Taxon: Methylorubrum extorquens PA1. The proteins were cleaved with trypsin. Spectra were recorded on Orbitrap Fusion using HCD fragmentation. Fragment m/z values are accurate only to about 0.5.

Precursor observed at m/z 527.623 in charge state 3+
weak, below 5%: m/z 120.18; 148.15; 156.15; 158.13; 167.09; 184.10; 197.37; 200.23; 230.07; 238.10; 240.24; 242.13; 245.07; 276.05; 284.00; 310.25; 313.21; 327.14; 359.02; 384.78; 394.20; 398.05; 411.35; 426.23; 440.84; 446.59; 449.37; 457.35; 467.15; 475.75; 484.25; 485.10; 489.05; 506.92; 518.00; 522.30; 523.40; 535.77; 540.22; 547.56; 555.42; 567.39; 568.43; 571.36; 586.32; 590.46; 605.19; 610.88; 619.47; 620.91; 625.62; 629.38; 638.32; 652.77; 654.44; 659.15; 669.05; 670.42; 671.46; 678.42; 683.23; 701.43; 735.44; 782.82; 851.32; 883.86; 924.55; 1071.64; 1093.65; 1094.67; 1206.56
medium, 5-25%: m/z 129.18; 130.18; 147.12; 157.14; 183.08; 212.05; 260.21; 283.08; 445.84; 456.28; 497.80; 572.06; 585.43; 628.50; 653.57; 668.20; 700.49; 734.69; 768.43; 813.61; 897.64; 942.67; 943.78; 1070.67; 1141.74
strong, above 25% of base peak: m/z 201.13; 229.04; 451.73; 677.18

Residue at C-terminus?
K = lysine.

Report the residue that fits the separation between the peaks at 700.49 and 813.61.
The distance between the peaks is 113.12, which fits the residue mass of leucine or isoleucine (L/I), 113.08.

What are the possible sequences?
1. LDPNAKEIDEPVLK | 99%

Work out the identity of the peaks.
129.18	y1-H2O
147.12	y1
201.13	a2
229.04	b2 or y4^2
260.21	y2
384.78	b7^2
445.84	y12-H2O^3
451.73	y12^3
456.28	y4
457.35	y4 iso1
535.77	y9^2
567.39	y5-H2O
568.43	y5-H2O iso1
571.36	y10^2
585.43	y5
586.32	y5 iso1
628.50	y11^2
677.18	y12^2
700.49	y6
701.43	y6 iso1
734.69	y13^2
768.43	b7
813.61	y7
942.67	y8
943.78	y8 iso1
1070.67	y9
1071.64	y9 iso1
1141.74	y10

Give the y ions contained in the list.
y1, y2, y4, y5, y6, y7, y8, y9, y10, y11, y12 and y13.